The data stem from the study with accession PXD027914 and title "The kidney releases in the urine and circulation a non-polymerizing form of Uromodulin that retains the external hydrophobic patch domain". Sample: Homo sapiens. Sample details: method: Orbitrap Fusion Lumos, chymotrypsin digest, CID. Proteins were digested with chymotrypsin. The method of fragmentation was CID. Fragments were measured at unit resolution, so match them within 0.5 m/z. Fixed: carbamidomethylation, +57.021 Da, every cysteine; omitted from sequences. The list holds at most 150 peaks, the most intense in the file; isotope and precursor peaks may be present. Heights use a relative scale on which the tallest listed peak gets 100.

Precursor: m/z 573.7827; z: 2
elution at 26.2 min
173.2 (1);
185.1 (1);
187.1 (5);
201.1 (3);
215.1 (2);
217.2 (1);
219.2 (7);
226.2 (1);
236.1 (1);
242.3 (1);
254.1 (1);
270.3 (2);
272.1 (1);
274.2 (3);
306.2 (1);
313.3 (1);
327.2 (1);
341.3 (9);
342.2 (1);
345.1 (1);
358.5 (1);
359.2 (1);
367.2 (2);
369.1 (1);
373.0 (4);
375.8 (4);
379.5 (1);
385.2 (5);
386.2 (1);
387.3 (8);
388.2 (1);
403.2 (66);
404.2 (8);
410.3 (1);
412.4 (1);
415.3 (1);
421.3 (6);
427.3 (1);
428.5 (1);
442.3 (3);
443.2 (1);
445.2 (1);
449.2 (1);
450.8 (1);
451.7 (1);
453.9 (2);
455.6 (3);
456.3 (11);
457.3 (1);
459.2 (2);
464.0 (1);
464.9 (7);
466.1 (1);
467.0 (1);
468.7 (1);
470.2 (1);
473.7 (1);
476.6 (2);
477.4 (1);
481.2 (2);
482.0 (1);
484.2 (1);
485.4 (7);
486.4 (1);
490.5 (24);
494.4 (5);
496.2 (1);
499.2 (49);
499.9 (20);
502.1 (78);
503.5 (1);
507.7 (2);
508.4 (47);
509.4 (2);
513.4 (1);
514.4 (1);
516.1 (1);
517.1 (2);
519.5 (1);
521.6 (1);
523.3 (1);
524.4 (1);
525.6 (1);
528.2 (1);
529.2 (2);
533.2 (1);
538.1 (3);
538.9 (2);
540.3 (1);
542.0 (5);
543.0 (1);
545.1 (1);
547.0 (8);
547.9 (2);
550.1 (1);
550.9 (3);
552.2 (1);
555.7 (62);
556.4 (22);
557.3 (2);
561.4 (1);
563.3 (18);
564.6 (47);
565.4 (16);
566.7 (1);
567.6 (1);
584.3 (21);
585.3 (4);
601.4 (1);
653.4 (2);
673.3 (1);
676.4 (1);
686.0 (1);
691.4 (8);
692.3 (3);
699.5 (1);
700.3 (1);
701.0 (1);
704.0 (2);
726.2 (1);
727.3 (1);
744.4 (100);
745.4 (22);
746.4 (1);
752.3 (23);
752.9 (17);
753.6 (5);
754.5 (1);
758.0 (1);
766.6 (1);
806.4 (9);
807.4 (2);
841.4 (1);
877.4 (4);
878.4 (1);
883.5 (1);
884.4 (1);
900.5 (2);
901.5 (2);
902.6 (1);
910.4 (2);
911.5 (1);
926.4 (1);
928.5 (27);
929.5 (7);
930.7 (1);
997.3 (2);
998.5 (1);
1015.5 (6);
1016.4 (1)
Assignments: 219.2 (y2 +SL), 403.2 (y4 +PS), 563.3 (y5 +C), 691.4 (y6 +Q), 806.4 (y7 +D), 877.4 (y8 +A), 270.3 (b2 +RI), 341.3 (b3 +A), 456.3 (b4 +D), 584.3 (b5 +Q), 744.4 (b6 +C), 928.5 (b8 +PS), 1015.5 (b9 +S), 508.4 (b9^2+), 201.1 (y2-H2O), 385.2 (y4-H2O), 556.4 (a5), 564.6 (prec-H2O^2+), 386.2 (y4-H2O M+1), 404.2 (y4 M+1), 457.3 (b4 M+1), 585.3 (b5 M+1), 692.3 (y6 M+1), 745.4 (b6 M+1), 807.4 (y7 M+1), 878.4 (y8 M+1), 929.5 (b8 M+1), 1016.4 (b9 M+1)
Matches:
1. RIADQCPSSL 99%
Mods: only the fixed ones
Calculated monoisotopic mass: 1145.5499 Da
Precursor error: +0.8 ppm
Protein: Fructose-bisphosphate aldolase B (ALDOB, P05062)
Residues: 153-162
Species: Homo sapiens
Stretches of unproven order: R1-I2, P7-S8